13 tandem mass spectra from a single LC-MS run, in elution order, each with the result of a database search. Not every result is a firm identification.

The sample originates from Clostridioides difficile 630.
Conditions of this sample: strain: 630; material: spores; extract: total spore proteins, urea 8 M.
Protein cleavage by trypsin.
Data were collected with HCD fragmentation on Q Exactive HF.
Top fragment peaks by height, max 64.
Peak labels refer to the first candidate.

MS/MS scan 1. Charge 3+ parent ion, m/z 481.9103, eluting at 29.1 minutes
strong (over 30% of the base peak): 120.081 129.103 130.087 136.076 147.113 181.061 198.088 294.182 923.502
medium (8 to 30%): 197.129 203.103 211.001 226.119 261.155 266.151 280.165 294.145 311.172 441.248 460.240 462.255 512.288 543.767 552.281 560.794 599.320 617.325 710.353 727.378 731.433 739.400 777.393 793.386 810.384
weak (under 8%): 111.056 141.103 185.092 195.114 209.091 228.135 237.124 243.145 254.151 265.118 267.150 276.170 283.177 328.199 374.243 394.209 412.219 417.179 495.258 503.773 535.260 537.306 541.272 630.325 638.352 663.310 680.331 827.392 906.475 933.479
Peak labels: {"147.113": "y1+", "261.155": "y2+", "374.243": "y3+", "537.306": "y4+", "638.352": "y5+", "739.400": "y6+", "243.145": "b2+", "541.272": "b6+", "535.260": "b10++", "129.103": "y1-H2O+", "130.087": "y1-NH3+", "311.172": "y5-NH3++", "226.119": "b2-NH3+", "136.076": "imm(Y)"}
Proposed sequence: NKSPGGYTTYINK as its M+1 isotope
How sure: fair
Alternatives: N[Deamidated]KSPGGYTTYINK (speculative)
The extra dalton could be deamidation or an isotope peak.

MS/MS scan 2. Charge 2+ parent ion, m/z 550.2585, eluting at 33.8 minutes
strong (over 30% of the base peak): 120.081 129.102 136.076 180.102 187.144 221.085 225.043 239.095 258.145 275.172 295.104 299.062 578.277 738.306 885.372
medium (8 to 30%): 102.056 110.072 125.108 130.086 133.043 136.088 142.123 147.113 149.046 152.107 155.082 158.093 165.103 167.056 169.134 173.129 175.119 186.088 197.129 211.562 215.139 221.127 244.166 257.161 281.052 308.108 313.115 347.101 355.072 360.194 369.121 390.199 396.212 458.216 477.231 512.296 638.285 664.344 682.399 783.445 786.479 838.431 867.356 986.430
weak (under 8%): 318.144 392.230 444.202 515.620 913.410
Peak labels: {"147.113": "y1+", "275.172": "y2+", "390.199": "y3+", "477.231": "y4+", "578.277": "y5+", "738.306": "y6+", "885.372": "y7+", "986.430": "y8+", "215.139": "b2+", "129.102": "y1-H2O+", "130.086": "y1-NH3+", "257.161": "y2-H2O+", "258.145": "y2-NH3+", "197.129": "b2-H2O+", "187.144": "a2+", "120.081": "imm(F)", "133.043": "imm(C(cam))"}
Proposed sequence: LTFC[Carbamidomethyl]TSN[Deamidated]QK
How sure: firm

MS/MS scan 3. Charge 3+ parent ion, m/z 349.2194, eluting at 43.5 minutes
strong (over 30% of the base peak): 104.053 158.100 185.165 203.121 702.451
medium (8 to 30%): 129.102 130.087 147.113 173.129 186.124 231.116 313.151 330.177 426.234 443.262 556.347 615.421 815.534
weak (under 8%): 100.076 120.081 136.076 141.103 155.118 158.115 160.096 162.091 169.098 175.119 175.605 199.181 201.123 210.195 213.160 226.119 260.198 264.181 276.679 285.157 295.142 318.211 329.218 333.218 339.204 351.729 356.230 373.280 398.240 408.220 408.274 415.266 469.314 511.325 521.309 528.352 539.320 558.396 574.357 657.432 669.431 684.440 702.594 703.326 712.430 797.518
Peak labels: {"147.113": "y1+", "260.198": "y2+", "373.280": "y3+", "558.396": "y4+", "615.421": "y5+", "702.451": "y6+", "351.729": "y6++", "815.534": "y7+", "408.274": "y7++", "231.116": "b2+", "129.102": "y1-H2O+", "130.087": "y1-NH3+", "684.440": "y6-H2O+", "797.518": "y7-H2O+", "203.121": "a2+", "173.129": "internal-IS-CO", "185.165": "internal-VI-CO", "201.123": "internal-IS", "213.160": "internal-VI", "330.177": "internal-SGK[Carbamidomethyl]", "356.230": "internal-GK[Carbamidomethyl]L", "443.262": "internal-ISGK[Carbamidomethyl]", "469.314": "internal-GK[Carbamidomethyl]LL", "104.053": "imm(M)"}
Proposed sequence: MVISGK[Carbamidomethyl]LLK
How sure: good

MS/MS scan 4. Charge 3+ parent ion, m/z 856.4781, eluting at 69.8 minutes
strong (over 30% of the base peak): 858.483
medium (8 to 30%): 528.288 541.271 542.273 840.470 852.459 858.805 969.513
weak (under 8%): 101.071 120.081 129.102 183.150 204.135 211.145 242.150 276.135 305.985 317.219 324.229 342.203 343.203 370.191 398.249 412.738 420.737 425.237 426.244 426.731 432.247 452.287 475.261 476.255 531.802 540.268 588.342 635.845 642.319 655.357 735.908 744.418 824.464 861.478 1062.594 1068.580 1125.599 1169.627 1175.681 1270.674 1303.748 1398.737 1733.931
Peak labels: {"1169.627": "y21++", "840.470": "b8+", "1303.748": "b12+", "129.102": "y1-H2O+", "101.071": "imm(Q)", "120.081": "imm(F)"}
Proposed sequence: LNVGELLTTSKFTQFPNAKIESK as its M+2 isotope
How sure: tentative
Alternatives: GKNQINNTLIISPPQC[Carbamidomethyl]GKTTLIR as its M+1 isotope (speculative)
Different peptides fit this precursor.

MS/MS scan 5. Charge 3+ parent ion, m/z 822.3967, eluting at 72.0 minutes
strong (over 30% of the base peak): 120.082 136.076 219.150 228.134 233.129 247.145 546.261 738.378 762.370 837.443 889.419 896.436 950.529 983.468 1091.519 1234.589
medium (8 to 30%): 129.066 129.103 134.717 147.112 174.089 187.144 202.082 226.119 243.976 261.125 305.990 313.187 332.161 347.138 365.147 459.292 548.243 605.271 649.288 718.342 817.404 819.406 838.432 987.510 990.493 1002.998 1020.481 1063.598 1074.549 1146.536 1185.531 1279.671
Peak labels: {"147.112": "y1+", "896.436": "y8+", "983.468": "y9+", "1146.536": "y10+", "605.271": "b5+", "718.342": "b6+", "819.406": "b7+", "1020.481": "b9+", "1091.519": "b10+", "546.261": "b10++", "129.103": "y1-H2O+", "889.419": "b8-NH3+", "347.138": "internal-NYS-H2O", "365.147": "internal-NYS", "120.082": "imm(F)", "136.076": "imm(Y)"}
Proposed sequence: RDFGELTSNALNYSGSYEEALK as its M+1 isotope
How sure: good

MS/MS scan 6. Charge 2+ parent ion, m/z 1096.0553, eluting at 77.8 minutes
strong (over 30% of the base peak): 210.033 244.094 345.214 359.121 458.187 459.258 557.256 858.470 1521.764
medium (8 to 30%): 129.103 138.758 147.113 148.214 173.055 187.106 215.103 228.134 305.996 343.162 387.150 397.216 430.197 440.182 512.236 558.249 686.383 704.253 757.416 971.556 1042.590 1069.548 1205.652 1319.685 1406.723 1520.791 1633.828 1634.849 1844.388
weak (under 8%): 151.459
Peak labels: {"147.113": "y1+", "345.214": "y3+", "459.258": "y4+", "686.383": "y6+", "757.416": "y7+", "858.470": "y8+", "971.556": "y9+", "1042.590": "y10+", "1205.652": "y11+", "1319.685": "y12+", "1406.723": "y13+", "1520.791": "y14+", "215.103": "b2+", "387.150": "b4+", "458.187": "b5+", "557.256": "b6+", "129.103": "y1-H2O+", "440.182": "b5-H2O+", "187.106": "a2+", "430.197": "a5+", "173.055": "internal-DG", "228.134": "internal-IN", "244.094": "internal-DGA", "343.162": "internal-VDGA"}
Proposed sequence: DVDGAVINSNYALTANLNPTK as its M+1 isotope
How sure: fair
Alternatives: DVDGAVIN[Deamidated]SNYALTANLNPTK (speculative)
The extra dalton could be deamidation or an isotope peak.

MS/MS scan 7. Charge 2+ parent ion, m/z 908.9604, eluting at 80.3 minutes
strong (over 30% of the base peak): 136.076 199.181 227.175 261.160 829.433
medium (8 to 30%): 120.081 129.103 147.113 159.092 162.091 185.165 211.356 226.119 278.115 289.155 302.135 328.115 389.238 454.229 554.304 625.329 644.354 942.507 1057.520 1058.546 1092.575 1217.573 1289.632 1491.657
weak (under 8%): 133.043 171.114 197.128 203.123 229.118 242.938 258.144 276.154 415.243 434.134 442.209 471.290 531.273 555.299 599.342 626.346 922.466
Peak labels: {"147.113": "y1+", "276.154": "y2+", "389.238": "y3+", "829.433": "y7+", "942.507": "y8+", "1217.573": "y10+", "227.175": "b2+", "599.342": "b6+", "129.103": "y1-H2O+", "258.144": "y2-H2O+", "199.181": "a2+", "229.118": "internal-DL", "302.135": "internal-VDS", "328.115": "internal-PDD", "434.134": "internal-DSAC[Carbamidomethyl]", "133.043": "imm(C(cam))"}
Proposed sequence: LIVDSAC[Carbamidomethyl]DLPDDIIEK as its M+1 isotope
How sure: good

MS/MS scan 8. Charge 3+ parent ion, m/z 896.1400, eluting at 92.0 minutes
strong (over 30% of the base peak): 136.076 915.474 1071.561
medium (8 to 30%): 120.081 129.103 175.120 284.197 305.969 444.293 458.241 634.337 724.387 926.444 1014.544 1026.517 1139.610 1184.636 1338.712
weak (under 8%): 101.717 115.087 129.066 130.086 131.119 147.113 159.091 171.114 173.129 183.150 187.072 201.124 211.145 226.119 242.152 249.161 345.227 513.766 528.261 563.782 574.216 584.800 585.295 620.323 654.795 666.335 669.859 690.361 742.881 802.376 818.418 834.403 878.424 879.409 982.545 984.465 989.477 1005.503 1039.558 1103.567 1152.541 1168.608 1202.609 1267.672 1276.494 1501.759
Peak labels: {"175.120": "y1+", "345.227": "y3+", "444.293": "y4+", "690.361": "y6+", "818.418": "y7+", "915.474": "y8+", "458.241": "y8++", "1014.544": "y9+", "1071.561": "y10+", "1184.636": "y11+", "171.114": "b2+", "284.197": "b3+", "1026.517": "b9+", "513.766": "b9++", "1139.610": "b10+", "1267.672": "b12+", "634.337": "b12++", "1338.712": "b13+", "669.859": "b13++", "1501.759": "b14+", "742.881": "b14-NH3++", "129.066": "internal-AG", "226.119": "internal-PQ", "242.152": "internal-IAG", "136.076": "imm(Y)"}
Proposed sequence: VALVDERNEIAGAYLGVPQMDVGIR as its M+1 isotope
How sure: firm

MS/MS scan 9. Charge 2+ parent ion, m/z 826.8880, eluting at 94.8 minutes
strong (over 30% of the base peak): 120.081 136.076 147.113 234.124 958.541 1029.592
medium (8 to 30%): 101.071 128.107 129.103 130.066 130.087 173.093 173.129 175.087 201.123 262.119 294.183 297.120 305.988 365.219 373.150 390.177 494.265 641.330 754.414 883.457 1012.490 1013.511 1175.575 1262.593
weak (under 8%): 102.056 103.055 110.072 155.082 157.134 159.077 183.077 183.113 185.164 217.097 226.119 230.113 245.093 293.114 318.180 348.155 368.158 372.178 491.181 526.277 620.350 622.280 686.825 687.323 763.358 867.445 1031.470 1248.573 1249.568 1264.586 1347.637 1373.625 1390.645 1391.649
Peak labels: {"147.113": "y1+", "294.183": "y2+", "365.219": "y3+", "494.265": "y4+", "641.330": "y5+", "754.414": "y6+", "883.457": "y7+", "1012.490": "y8+", "1175.575": "y9+", "1262.593": "y10+", "1390.645": "y11+", "262.119": "b2+", "390.177": "b3+", "129.103": "y1-H2O+", "130.087": "y1-NH3+", "1373.625": "y11-NH3+", "686.825": "y11-H2O++", "687.323": "y11-NH3++", "245.093": "b2-NH3+", "373.150": "b3-NH3+", "234.124": "a2+", "293.114": "internal-YE", "348.155": "internal-FEA", "372.178": "internal-EEL", "101.071": "imm(Q)", "102.056": "imm(E)", "120.081": "imm(F)", "136.076": "imm(Y)", "1391.649": "y11+ M+1"}
Proposed sequence: NFQSYEELFEAFK as its M+1 isotope
How sure: firm

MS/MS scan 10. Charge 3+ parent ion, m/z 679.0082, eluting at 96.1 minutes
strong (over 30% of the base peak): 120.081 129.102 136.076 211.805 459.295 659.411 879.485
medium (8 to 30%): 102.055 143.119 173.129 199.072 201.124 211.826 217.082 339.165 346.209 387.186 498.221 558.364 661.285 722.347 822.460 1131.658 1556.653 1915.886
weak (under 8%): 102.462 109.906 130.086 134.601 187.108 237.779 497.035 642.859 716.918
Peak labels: {"346.209": "y3+", "459.295": "y4+", "558.364": "y5+", "659.411": "y6+", "822.460": "y7+", "879.485": "y8+", "387.186": "b4+", "129.102": "y1-H2O+", "130.086": "y1-NH3+", "201.124": "y2-NH3+", "498.221": "b5-H2O+", "661.285": "b6-H2O+", "102.055": "a1+", "199.072": "internal-SE-H2O", "217.082": "internal-SE", "120.081": "imm(F)", "136.076": "imm(Y)"}
Proposed sequence: EGISEYLSEFGYTVIQAK as its M+1 isotope
How sure: good

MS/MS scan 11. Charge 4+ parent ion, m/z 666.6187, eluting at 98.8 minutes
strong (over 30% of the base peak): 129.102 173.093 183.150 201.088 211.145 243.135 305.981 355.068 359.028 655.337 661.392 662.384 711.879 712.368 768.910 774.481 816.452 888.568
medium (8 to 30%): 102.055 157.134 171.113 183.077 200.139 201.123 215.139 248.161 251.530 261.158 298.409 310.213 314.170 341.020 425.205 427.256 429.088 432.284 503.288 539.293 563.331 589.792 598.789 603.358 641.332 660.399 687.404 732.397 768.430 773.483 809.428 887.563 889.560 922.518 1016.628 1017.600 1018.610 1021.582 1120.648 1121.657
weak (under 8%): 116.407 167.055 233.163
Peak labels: {"261.158": "y2+", "503.288": "y4+", "687.404": "y6+", "816.452": "y7+", "200.139": "b2+", "598.789": "b11++", "655.337": "b12++", "711.879": "b13++", "768.430": "b14++", "129.102": "y1-H2O+", "243.135": "y4-H2O++", "589.792": "b11-H2O++", "102.055": "imm(E)"}
Proposed sequence: AKPNSM[Oxidation]IAHTELIIPTIELALENK as its M+1 isotope
How sure: good

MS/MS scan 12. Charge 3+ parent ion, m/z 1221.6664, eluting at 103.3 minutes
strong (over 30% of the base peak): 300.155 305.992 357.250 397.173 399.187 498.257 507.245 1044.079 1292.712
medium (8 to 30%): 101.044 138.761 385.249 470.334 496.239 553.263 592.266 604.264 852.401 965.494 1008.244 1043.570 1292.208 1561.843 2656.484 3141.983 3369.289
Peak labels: {"357.250": "y3+", "470.334": "y4+", "385.249": "y7++", "1561.843": "y14+", "1043.570": "y19++", "1292.208": "y24++", "300.155": "b3+", "852.401": "b7+", "965.494": "b8+", "399.187": "internal-PTAE", "498.257": "internal-PTAEV", "553.263": "internal-LEYF", "1044.079": "y19++ M+1", "1292.712": "y24++ M+1"}
Proposed sequence: IEGLEYFLIPTAEVPVTNIHANEILDVAELPIK as its M+2 isotope
How sure: fair
Alternatives: IEGLEYFLIPTAEVPVTN[Deamidated]IHANEILDVAELPIK as its M+1 isotope (speculative)
The extra dalton could be deamidation or an isotope peak.

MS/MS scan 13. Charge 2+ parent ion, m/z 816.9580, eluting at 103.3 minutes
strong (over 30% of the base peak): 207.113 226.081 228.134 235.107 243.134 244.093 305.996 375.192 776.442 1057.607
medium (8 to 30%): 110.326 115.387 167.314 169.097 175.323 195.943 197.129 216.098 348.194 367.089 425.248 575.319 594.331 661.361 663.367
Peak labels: {"375.192": "y3+", "1057.607": "y9+", "235.107": "b2+", "348.194": "b3+", "575.319": "b5+", "243.134": "y2-H2O+", "207.113": "a2+"}
Proposed sequence: SFLNIQNLTLINEI as its M+1 isotope
How sure: fair